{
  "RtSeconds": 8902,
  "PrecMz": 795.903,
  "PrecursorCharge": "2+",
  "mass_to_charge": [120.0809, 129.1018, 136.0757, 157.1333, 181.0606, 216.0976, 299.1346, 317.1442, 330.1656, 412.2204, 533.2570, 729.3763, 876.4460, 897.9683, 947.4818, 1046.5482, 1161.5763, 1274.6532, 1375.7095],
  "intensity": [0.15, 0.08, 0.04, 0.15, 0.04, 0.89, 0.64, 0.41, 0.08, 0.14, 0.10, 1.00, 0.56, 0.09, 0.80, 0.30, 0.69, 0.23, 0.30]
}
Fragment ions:
y7: 729.3763
b2: 216.0976
y9: 947.4818
y11: 1161.5763
b3-H2O: 299.1346
y8: 876.4460
b3: 317.1442
y13: 1375.7095
y10: 1046.5482
y12: 1274.6532
Imm-F: 120.0809
b4-H2O: 412.2204
y5: 533.2570
y3-NH3: 330.1656
y1-H2O: 129.1018
Rank 1: SQTIDVAFPVADEAK
Confidence: confident
Modifications: none
Molecular formula: C70H111N17O25
Backbone bonds with an ion: 8 of 14
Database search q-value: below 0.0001
Protein: Isoleucine--tRNA ligase (ileS, Q88Q92)
Position in protein: 204-218
Protein's organism: Pseudomonas putida
Precursor neutral mass: 1589.791 Da
Order taken from the database: S1-Q2, P9-V10, A11-K15

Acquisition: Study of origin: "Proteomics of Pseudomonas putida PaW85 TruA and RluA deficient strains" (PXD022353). Organism: Pseudomonas putida KT2440. The sample: strain: PaW85 (KT2440 isogenic); material: whole cells; genotype: wild type; medium: M9 glucose + casamino acids; time: mid-log phase. The proteins underwent trypsin digestion. Analysis was carried out on LTQ Orbitrap XL.